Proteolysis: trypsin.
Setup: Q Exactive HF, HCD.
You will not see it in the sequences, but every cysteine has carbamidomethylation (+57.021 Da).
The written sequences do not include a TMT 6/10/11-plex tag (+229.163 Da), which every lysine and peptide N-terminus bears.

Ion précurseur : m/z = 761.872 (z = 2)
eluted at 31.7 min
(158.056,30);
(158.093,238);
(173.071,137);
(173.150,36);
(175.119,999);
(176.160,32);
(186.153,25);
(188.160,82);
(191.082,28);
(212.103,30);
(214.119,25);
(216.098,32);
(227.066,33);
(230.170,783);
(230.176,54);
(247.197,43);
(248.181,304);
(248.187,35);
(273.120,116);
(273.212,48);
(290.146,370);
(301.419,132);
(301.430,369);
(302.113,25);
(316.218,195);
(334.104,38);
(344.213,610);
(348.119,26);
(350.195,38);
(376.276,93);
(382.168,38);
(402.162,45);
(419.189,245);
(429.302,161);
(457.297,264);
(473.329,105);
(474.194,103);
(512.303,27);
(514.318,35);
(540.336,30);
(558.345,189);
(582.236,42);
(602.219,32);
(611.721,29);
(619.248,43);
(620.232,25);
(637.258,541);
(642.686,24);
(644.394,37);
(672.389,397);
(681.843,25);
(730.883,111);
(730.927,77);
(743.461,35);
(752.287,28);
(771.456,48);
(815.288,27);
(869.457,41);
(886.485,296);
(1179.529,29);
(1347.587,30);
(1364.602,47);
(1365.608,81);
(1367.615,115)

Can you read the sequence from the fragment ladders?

The precursor at m/z 761.872, charge 2+, has a neutral mass of 1521.729 Da.

y series, C-terminal end first, starting from the mass of water plus a proton (19.018):
y1 175.119: +156.101 = R
y2 290.146: +115.027 = D
y3 419.189: +129.043 = E
y? 637.258: +218.069 = possibly A + M(+15.99), or M + S (order not shown)
y? 752.287: +115.029 = D
y? 1179.529: +427.242 = an unread stretch
Beyond the last y ion, up to the whole peptide (MH+): 343.21 = N with the terminal +229.16

Reading from the N-terminal end, the b series starts at a proton (1.007):
b1 344.213: +343.206 = N with the terminal +229.16
b2 457.297: +113.084 = L/I
b3 558.345: +101.048 = T
b4 672.389: +114.044 = N
b5 771.456: +99.067 = V
b6 886.485: +115.029 = D

Together the steps give NLTNVD<218.069>EDR, with each open stretch written as its mass. Each L may be isoleucine.

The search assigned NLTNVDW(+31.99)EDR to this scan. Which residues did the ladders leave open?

The gap of 218.069 is W(+31.99), calculated 218.069.
The whole peptide comes to 1521.726 Da, against 1521.729 measured.

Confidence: highly likely, 90%
Peak annotations:
175.119,y1+
290.146,y2+
419.189,y3+
637.258,y4+
752.287,y5+
1179.529,y9+
344.213,b1+
457.297,b2+
558.345,b3+
672.389,b4+
771.456,b5+
886.485,b6+
158.093,y1-NH3+
273.120,y2-NH3+
402.162,y3-NH3+
619.248,y4-H2O+
620.232,y4-NH3+
474.194,y7-H2O++
540.336,b3-H2O+
869.457,b6-NH3+
316.218,a1+
429.302,a2+
644.394,a4+
743.461,a5+
214.119,internal-NV
216.098,internal-TN
334.104,internal-DW(+31.99)
348.119,internal-W(+31.99)E
230.170,whole tag